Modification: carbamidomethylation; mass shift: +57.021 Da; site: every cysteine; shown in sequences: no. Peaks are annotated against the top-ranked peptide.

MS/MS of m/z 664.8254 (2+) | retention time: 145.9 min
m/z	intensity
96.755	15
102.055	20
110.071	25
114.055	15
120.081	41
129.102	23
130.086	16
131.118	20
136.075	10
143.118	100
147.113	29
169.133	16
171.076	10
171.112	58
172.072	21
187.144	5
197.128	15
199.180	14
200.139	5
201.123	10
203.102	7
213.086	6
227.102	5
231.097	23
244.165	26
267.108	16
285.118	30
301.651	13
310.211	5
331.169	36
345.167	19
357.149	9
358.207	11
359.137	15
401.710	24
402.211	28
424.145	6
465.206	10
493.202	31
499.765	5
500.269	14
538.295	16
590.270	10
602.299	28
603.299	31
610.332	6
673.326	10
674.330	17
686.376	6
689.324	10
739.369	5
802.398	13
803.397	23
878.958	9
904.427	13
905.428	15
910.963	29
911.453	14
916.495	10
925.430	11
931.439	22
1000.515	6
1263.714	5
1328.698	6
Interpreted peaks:
mz,ion
147.113,y1 +K
590.270,y5
931.439,y8 +NNL
114.055,b1 +[Acetyl]-A
171.076,b2 +G
285.118,b3 +N
739.369,b7
129.102,y1-H2O
130.086,y1-NH3
200.139,y2-H2O
201.123,y2-NH3
267.108,b3-H2O
102.055,immonium E
Proposed peptide: [Acetyl]-AGNINNLDEQAK
Posterior probability: 90%
Modifications: acetylation on the N-terminus
Elemental formula: C54H89N17O22
Calculated mass: 1327.6368 Da
Intensity explained: 19%
Bond coverage: 6 of 11
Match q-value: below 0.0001
Source protein: Mitochondrial import inner membrane translocase subunit (TRIADDRAFT_18962, B3RJD4)
Position in protein: 2-13

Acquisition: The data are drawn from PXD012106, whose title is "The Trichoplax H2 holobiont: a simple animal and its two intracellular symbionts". Sample from Trichoplax sp. H2. Sample details: material: whole animals. Protease: trypsin. The measurements used Q Exactive as the mass spectrometer and HCD for fragmentation.